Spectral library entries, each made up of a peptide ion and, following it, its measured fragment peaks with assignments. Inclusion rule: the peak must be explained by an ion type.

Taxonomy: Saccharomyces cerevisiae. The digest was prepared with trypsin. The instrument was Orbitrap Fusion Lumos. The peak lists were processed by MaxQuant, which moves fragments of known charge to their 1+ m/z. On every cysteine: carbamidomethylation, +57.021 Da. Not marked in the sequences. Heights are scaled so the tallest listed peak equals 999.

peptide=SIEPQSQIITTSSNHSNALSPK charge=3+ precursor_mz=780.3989
x=1456.742 y=999 "y14"
x=1343.658 y=676 "y13"
x=201.123 y=598 "b2"
x=2010.035 y=563 "y19"
x=1569.824 y=471 "y15"
x=244.166 y=454 "y2"
x=1242.608 y=362 "y12"
x=672.334 y=357 "y13++"
x=1784.917 y=268 "y17"
x=554.296 y=251 "int. PQSQI"
x=331.198 y=220 "y3"
x=716.399 y=202 "y7"
x=441.211 y=188 "int. PQSQ"
x=1141.568 y=172 "y11"
x=883.953 y=164 "y17-H2O++"
x=313.152 y=141 "int. PQS"
x=1054.529 y=122 "y10"
x=996.513 y=118 "y19-H2O++"
x=621.813 y=111 "y12++"
x=226.155 y=102 "y2-H2O"
x=330.166 y=98 "b3"
x=329.182 y=93 "int. SQI"
x=1326.635 y=90 "y13-NH3"
x=571.282 y=88 "y11++"
x=840.932 y=82 "y16-NH3++"
x=667.383 y=72 "int. PQSQII"
x=313.186 y=67 "y3-H2O"
Assignment confidence: 99%